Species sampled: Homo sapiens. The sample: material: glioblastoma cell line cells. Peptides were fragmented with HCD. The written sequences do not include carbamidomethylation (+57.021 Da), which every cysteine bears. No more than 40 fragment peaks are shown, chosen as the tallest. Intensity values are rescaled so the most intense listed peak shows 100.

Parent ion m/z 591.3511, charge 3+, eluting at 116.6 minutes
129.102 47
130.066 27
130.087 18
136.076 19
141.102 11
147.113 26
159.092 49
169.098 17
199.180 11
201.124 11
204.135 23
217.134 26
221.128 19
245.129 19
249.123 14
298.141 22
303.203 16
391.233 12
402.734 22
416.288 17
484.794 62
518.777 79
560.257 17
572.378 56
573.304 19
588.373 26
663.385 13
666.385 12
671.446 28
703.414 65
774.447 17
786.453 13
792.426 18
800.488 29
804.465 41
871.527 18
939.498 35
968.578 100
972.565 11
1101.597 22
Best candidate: KTFVNITPAEVGVLVGK 0.99
Calculated monoisotopic mass: 1771.0244 Da
Precursor error: +4.0 ppm
Share of listed intensity explained: 64%
Cleavages seen: 10 of 16
Organism: Homo sapiens
Residues the ladder does not order: K1-I6, G12-V13
Explained peaks: 129.102 = y1-H2O; 130.087 = y1-NH3; 141.102 = internal PA-CO; 147.113 = y1; 169.098 = internal PA; 204.135 = y2; 221.128 = internal TF-CO; 249.123 = internal TF; 298.141 = internal PAE; 303.203 = y3; 402.734 = b7^2; 416.288 = y4; 484.794 = y10^2; 572.378 = y6; 573.304 = b5-NH3; 671.446 = y7; 703.414 = b6; 786.453 = b7-H2O; 800.488 = y8; 804.465 = b7; 871.527 = y9; 968.578 = y10; 1101.597 = b10